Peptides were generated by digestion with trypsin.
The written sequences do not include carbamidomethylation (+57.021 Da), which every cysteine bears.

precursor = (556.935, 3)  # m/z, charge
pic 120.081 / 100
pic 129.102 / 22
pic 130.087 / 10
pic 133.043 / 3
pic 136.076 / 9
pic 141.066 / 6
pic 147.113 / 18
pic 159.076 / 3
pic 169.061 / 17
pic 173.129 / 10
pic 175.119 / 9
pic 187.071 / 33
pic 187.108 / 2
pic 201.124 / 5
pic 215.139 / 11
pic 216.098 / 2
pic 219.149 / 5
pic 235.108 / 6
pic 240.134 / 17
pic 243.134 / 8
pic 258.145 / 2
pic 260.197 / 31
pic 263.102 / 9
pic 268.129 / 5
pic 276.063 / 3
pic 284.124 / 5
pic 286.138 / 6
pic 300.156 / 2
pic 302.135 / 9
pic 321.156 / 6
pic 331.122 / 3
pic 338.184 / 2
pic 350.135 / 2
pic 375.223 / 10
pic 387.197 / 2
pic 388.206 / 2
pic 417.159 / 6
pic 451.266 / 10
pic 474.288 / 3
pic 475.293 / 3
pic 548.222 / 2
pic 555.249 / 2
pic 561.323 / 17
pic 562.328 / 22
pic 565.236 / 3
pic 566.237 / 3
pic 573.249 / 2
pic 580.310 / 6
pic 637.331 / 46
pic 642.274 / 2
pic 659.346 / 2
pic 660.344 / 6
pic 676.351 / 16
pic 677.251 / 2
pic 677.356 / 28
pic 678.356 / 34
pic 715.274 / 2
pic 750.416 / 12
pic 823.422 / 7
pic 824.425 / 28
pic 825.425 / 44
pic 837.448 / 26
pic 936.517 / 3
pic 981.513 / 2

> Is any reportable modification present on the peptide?
No, none to report.

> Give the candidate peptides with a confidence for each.
LESGADCVSIGEIYR - very high

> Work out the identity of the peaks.
637.331 y5
837.448 y7
240.134 int. SIG-H2O
750.416 y6
215.139 a2
451.266 y3
175.119 y1
136.076 immonium Y
243.134 b2
580.310 y4
321.156 y2-NH3
133.043 immonium C(cam)
936.517 y8
573.249 b6
715.274 b7-H2O
216.098 int. SGA
338.184 y2
258.145 int. SIG
300.156 int. IGE

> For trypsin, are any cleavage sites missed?
Count: 0.